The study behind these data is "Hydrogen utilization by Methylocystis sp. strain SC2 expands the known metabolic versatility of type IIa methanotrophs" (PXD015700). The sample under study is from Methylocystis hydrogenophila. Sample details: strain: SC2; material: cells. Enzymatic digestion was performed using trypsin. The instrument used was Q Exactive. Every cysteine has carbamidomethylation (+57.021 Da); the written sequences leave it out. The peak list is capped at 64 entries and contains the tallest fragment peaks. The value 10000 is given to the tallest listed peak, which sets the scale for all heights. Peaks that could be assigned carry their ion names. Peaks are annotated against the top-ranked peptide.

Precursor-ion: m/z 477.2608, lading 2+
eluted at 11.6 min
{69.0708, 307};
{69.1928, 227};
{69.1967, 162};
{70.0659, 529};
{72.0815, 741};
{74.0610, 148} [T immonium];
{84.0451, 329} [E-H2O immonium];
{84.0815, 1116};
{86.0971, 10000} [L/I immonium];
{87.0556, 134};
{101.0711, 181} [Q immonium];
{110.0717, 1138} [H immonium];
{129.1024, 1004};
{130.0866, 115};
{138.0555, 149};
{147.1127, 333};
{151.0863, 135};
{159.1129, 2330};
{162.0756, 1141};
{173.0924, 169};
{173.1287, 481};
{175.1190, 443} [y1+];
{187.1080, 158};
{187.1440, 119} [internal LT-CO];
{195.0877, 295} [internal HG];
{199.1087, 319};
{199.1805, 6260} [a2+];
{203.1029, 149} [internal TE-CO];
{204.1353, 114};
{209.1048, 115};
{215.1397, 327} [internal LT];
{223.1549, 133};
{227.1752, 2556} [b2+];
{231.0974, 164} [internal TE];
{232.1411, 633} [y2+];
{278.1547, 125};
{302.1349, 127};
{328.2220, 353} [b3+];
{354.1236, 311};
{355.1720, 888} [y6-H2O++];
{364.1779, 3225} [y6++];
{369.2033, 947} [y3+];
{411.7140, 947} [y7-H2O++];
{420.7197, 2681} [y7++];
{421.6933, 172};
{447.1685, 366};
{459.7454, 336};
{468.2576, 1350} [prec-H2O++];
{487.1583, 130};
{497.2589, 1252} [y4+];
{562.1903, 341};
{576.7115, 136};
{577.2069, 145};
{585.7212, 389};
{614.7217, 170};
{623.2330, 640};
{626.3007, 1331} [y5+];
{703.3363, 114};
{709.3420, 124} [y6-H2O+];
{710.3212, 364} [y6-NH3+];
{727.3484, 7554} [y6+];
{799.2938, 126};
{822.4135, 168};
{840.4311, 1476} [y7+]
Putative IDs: {"ILTEQHGR": "99%"}
Formula: C40H68N14O13 | Intensity explained: 77% | Order not shown by the fragments: none